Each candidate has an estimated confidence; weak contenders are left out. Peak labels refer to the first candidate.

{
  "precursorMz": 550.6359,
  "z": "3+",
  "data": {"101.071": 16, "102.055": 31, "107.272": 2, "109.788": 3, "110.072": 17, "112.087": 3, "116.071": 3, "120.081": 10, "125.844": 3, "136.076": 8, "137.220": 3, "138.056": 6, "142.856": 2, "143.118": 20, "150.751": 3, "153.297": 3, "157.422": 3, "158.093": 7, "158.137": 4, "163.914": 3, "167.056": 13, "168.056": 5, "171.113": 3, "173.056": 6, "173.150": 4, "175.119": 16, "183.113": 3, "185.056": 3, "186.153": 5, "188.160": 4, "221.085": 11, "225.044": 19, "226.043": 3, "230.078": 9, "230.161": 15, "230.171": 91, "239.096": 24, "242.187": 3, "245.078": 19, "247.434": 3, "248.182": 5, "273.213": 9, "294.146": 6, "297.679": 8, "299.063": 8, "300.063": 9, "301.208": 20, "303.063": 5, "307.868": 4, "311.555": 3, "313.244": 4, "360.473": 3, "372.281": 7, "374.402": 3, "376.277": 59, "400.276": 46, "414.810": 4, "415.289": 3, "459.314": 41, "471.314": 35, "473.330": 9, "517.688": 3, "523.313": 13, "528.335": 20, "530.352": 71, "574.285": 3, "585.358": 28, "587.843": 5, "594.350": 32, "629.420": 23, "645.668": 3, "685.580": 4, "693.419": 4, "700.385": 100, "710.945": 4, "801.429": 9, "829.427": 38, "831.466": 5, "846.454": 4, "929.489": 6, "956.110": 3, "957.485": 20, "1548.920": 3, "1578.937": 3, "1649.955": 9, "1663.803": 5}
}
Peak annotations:
* 101.071 = Imm-Q
* 102.055 = Imm-E
* 230.078 = internal GGD
* 230.171 = tag ion
* 273.213 = a1
* 297.679 = y3++
* 301.208 = b1
* 372.281 = a2
* 376.277 = y1
* 400.276 = b2
* 459.314 = y2-CH4SO
* 471.314 = b3
* 523.313 = y2
* 528.335 = b4
* 530.352 = y3-CH4SO
* 585.358 = b5
* 594.350 = y3
* 629.420 = y4-CH4SO
* 693.419 = y4
* 700.385 = b6
* 801.429 = a7
* 829.427 = b7
* 929.489 = a8
* 957.485 = b8
Sequence: [+229.1629]-AVAGGDEQVAM[+15.9949]K[+229.1629]
Est. probability: 99%
Molecular formula: C64[13C]8H122N16[15N]2O23S | Monoisotopic mass: 1648.8860 Da | Error: -0.1 ppm | Explained intensity: 66% | Bond coverage: 11 of 11 | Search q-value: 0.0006 | Protein: RanBP-type and C3HC4-type zinc finger-containing protein 1 (RBCK1, Q9BYM8) | Location: 18-29 | Taxon: Homo sapiens | Observed mass: 1648.886 Da | Order not fixed by the main ion series: none

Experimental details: organism=Homo sapiens. Conditions of this sample: strain: iPSC line with NKX2-1 GFP and SFTPC tdTomato reporters; material: iPSC-derived alveolar epithelial type 2 cells; genotype: doxycycline-inducible KRAS G12D in AAVS1; extract: whole proteome; tmt mix: doxycycline vs vehicle. Enzyme: trypsin. Note that the instrument was Q Exactive HF-X. These are deconvoluted peaks, so an ion of higher charge, the precursor included, can appear at its 1+ m/z.